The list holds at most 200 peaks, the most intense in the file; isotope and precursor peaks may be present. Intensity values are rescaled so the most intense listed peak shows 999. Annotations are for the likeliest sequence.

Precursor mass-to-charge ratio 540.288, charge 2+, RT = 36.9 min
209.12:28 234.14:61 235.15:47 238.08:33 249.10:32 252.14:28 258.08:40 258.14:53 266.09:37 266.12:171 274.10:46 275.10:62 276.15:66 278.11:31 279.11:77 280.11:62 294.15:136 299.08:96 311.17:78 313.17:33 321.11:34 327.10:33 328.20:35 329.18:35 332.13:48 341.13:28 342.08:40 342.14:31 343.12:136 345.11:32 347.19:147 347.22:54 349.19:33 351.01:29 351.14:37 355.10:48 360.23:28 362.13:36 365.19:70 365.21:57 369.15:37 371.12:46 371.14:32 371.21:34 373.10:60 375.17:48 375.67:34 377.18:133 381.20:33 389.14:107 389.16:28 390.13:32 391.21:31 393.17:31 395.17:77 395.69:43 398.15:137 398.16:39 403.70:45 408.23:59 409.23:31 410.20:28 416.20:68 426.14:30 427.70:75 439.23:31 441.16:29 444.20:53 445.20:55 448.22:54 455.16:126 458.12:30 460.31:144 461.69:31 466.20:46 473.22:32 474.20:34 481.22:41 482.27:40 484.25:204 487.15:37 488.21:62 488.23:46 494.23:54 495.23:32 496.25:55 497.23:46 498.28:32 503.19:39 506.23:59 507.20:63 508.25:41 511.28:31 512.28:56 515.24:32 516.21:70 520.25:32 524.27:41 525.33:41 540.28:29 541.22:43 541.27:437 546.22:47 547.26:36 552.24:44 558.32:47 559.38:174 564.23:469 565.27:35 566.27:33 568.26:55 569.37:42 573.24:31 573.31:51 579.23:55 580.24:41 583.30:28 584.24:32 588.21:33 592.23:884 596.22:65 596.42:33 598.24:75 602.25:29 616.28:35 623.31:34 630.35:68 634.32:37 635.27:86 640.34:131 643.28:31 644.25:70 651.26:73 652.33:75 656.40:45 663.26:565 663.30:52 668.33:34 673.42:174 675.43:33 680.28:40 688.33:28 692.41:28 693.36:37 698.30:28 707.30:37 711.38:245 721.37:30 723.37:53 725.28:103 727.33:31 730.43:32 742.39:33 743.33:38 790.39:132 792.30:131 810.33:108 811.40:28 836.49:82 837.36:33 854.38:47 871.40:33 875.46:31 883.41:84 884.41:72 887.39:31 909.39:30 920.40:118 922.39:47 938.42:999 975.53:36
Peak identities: 234.14 y2 +SK; 347.22 y3 +L; 460.31 y4 +I; 559.38 y5 +V; 673.42 y6 +N; 836.49 y7 +Y; 656.40 y6-NH3; 328.20 y6-H2O^2+; 389.14 b3-H2O; 390.13 b3-NH3; 503.19 b4-H2O; 602.25 b5-H2O; 540.28 parent^2+
Ranked matches: {"NEYNVILSK": "high"}
Elemental formula: C48H78N12O16
Calculated monoisotopic mass: 1078.5659 Da
Share of listed intensity explained: 8%
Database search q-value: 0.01
Observed mass: 1078.561 Da
Order taken from the database: N1-E2, S8-K9

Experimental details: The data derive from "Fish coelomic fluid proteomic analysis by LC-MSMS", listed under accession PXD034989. Digestion protease: trypsin. Mass spectrometer used: timsTOF Pro.